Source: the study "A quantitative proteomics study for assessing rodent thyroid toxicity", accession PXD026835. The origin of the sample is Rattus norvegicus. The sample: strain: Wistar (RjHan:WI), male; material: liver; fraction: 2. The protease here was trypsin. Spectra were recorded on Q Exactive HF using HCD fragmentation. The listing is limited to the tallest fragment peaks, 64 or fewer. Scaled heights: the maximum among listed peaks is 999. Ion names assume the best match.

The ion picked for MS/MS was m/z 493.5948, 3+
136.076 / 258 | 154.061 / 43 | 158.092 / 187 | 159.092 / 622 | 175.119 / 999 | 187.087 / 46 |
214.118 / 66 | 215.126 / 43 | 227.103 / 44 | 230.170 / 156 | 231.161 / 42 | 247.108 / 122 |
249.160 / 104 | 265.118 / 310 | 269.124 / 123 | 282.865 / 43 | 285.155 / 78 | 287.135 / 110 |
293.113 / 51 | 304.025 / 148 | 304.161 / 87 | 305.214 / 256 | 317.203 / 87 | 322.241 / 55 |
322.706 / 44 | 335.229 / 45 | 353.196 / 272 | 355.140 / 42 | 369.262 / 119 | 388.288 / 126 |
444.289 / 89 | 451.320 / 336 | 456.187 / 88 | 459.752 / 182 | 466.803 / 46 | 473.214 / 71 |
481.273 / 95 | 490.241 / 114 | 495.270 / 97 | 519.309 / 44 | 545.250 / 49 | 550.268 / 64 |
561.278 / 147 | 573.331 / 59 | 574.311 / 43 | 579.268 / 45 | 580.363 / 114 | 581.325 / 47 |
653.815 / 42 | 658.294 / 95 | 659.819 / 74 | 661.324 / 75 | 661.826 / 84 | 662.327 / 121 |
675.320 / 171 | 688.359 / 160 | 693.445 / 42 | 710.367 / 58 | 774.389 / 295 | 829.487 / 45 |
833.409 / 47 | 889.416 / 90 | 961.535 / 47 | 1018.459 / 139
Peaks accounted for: y1 (175.119) | y2 (304.161) | y3 (490.241) | y4 (561.278) | y5 (675.320) | y6 (774.389) | y7 (889.416) | y8 (1018.459) | b1(2+) (231.161) | b3(2+) (353.196) | b5(2+) (459.752) | b6(2+) (495.270) | y1-NH3 (158.092) | y2-NH3 (287.135) | y3-NH3 (473.214) | y5-NH3 (658.294) | b2-NH3 (573.331) | b3-NH3 (688.359) | int. VN (214.118) | int. VNA (285.155) | immonium W (159.092) | tag ion (305.214)
First choice: [TMTpro]-REDVNAWER
Confidence: confident
Mods: a TMTpro tag on the N-terminus
Formula: C57[13C]7H100N18[15N]2O20
Error: +1.9 ppm
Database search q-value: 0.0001
Protein: Alpha-aminoadipic semialdehyde synthase, mitochondrial (Aass, A2VCW9)
Protein positions: 30-38
Order taken from the database: none